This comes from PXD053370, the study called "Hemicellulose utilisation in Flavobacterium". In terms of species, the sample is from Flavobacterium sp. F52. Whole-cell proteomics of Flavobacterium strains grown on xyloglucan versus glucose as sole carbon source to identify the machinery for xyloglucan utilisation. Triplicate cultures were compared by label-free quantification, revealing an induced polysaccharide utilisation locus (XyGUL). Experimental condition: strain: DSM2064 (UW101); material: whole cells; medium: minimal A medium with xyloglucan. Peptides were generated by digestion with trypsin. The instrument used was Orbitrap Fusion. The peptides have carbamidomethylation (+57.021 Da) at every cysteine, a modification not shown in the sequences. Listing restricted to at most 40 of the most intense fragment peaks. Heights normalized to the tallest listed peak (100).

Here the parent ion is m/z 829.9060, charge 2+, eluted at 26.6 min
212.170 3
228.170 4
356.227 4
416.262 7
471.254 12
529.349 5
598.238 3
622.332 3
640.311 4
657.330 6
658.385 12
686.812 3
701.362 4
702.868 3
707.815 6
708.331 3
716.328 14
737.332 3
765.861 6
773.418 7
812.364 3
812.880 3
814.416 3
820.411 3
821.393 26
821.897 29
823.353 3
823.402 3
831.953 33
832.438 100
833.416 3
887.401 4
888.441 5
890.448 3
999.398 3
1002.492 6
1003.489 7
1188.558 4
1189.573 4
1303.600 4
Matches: {"KVQDWNDDEIGAIR": "near certain"}
Mods: none | Molecular formula: C71H111N21O25 | Calculated monoisotopic mass: 1657.8060 Da | Mass error: -5.2 ppm | Matched intensity: 46% | Bond coverage: 10 of 13 | From protein: Small ribosomal subunit protein uS13 (rpsM, A0A1G5J806) | Protein positions: 44-57 | Measured neutral mass: 1657.797 Da
Fragment assignments: b2 = 228.170, b3 = 356.227, y4 = 416.262, b4 = 471.254, y5 = 529.349, b5-NH3 = 640.311, b5 = 657.330, y6 = 658.385, y12-NH3^2+ = 707.815, y12^2+ = 716.328, y13^2+ = 765.861, y7 = 773.418, precursor-NH3^2+ = 821.393, precursor-NH3^2+ iso1 = 821.897, y8 = 888.441, y9 = 1002.492, y9 iso1 = 1003.489, y10 = 1188.558, y11 = 1303.600